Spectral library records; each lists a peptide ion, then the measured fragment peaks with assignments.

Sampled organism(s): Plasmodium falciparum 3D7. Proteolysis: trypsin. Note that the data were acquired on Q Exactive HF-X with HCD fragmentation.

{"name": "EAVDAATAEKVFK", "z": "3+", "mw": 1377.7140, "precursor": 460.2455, "masses": [129.103,147.113,155.082,159.077,173.093,187.072,201.088,215.104,254.151,258.109,286.141,294.183,341.147,351.166,359.157,361.217,393.251,397.172,411.741,447.260,473.772,482.778,521.347,529.300,531.287,540.292,600.339,632.377,650.390,671.374,676.370,721.426,768.386,786.403,804.464,822.475,875.503,893.511,964.548,1079.570], "heights": [61.9,41.2,76.3,70.4,72.5,100.0,25.3,41.1,25.7,27.4,22.1,29.6,10.6,8.7,9.3,9.3,17.3,14.9,31.4,32.3,13.4,18.3,18.7,16.9,18.1,37.6,10.8,5.1,27.1,4.4,8.7,61.1,4.3,8.0,5.1,65.0,5.3,29.0,6.4,7.4], "assignment": ["y1-H2O","y1","","internal DA-CO","a2","internal DA","b2","internal VD","","internal DAA","internal AVD","y2","","","internal DAAT","y6++","y3","b4-H2O","y7++","y8++","y9-H2O++","y9++","y4","","y10-H2O++","y10++","","y5-H2O","y5","","","y6","","","y7-H2O","y7","y8-H2O","y8","y9","y10"]}
P(correct): 99%